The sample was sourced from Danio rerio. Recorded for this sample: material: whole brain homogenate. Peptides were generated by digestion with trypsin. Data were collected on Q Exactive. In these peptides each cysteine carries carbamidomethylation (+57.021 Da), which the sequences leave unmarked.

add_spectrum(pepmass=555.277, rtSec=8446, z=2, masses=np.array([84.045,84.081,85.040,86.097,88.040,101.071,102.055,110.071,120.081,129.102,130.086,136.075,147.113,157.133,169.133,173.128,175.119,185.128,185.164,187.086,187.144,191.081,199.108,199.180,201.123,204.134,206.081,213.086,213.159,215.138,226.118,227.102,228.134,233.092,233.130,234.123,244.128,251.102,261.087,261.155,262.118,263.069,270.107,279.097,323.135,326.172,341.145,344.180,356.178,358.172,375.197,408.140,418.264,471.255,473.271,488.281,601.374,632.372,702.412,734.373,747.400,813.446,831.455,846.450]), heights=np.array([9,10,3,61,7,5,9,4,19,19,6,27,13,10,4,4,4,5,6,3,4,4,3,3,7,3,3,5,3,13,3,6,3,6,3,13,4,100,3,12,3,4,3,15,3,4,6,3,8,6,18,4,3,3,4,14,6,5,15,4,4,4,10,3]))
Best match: DYETLLNNK
Confidence: 0.99
Mods: none; Molecular formula: C48H76N12O18; Theoretical neutral mass: 1108.5401 Da; Explained intensity: 68%
Peak annotations:
147.113  y1
261.155  y2
375.197  y3
488.281  y4
702.412  y6
831.455  y7
279.097  b2
408.140  b3
129.102  y1-H2O
130.086  y1-NH3
244.128  y2-NH3
358.172  y3-NH3
471.255  y4-NH3
813.446  y7-H2O
261.087  b2-H2O
88.040  a1
251.102  a2
187.144  int TL-CO
215.138  int TL
228.134  int LN
326.172  int ETL-H2O
344.180  int ETL
84.045  imm E-H2O
84.081  imm K-NH3
86.097  imm L/I
102.055  imm E
136.075  imm Y